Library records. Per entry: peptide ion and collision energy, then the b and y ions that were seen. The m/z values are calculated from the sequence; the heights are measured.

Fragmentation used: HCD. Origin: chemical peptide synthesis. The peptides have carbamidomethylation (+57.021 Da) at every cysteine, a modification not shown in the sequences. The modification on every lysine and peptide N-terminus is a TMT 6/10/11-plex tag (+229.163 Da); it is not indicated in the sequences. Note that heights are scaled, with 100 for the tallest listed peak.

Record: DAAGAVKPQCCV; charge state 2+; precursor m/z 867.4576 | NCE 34
345.197 86 b1
416.234 45 b2
438.148 31 y3
487.271 43 b3
536.332 100 b7^2
544.293 39 b4
615.330 94 b5
648.887 36 b9^2
663.259 68 y5
714.398 74 b6
728.903 25 b10^2
808.918 23 b11^2
1020.517 41 y6
1071.656 30 b7
1318.681 8 y10
1389.718 12 y11

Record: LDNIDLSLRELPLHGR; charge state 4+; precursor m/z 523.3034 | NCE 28
175.119 3 y1
185.103 21 y3^2
232.140 14 y2
290.172 32 y5^2
343.254 4 b1
346.714 12 y6^2
369.199 42 y3
393.232 2 y10^3
430.926 57 y11^3
458.281 16 b2
469.269 13 y12^3
482.283 13 y4
489.286 2 y8^2
506.963 7 y13^3
545.828 10 y9^2
572.324 100 b3
579.336 25 y5
589.344 53 y10^2
620.358 2 b14^3
635.372 2 b9^2
645.886 49 y11^2
685.408 10 b4
692.420 1 y6
699.893 33 b10^2
703.399 91 y12^2
756.435 35 b11^2
759.941 3 y13^2
800.435 24 b5
861.504 11 b13^2
874.476 1 y15^2

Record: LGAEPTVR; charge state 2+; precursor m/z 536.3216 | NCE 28
175.119 56 y1
274.187 3 y2
343.254 28 b1
400.276 4 b2
471.313 8 b3
472.288 94 y4
600.355 100 b4
672.367 2 y6
729.389 23 y7
798.456 13 b6
897.524 16 b7

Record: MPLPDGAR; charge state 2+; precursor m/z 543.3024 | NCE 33
175.119 37 y1
246.156 2 y2
303.178 100 y3
361.211 61 b1
418.204 1 y4
458.263 3 b2
515.257 6 y5
571.348 25 b3
628.341 1 y6
725.394 52 y7
783.427 39 b5
840.449 3 b6
911.486 5 b7

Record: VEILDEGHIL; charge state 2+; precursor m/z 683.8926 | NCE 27
245.186 2 y2
382.245 2 y3
439.266 2 y4
458.281 1 b2
561.803 100 b8^2
568.309 5 y5
571.365 1 b3
618.345 48 b9^2
799.476 7 b5
928.519 3 b6
985.540 9 b7
1122.599 1 b8

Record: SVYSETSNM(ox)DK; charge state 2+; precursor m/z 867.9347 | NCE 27
317.202 17 b1
376.276 100 y1
416.271 33 b2
491.303 8 y2
579.334 25 b3
666.366 8 b4
795.409 17 b5
839.413 8 y5
896.456 17 b6
940.461 17 y6
1069.503 8 y7
1156.535 8 y8
1319.599 17 y9
1359.594 25 b10

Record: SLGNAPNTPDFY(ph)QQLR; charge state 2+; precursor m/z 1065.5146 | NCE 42
175.119 48 y1
288.203 16 y2
317.202 83 b1
416.262 10 y3
430.286 30 b2
487.308 41 b3
544.320 8 y4
601.351 100 b4
672.388 41 b5
787.350 4 y5
883.484 10 b7
934.418 26 y6
984.531 4 b8
1146.498 10 y8
1196.611 2 b10
1247.546 2 y9
1458.641 3 y11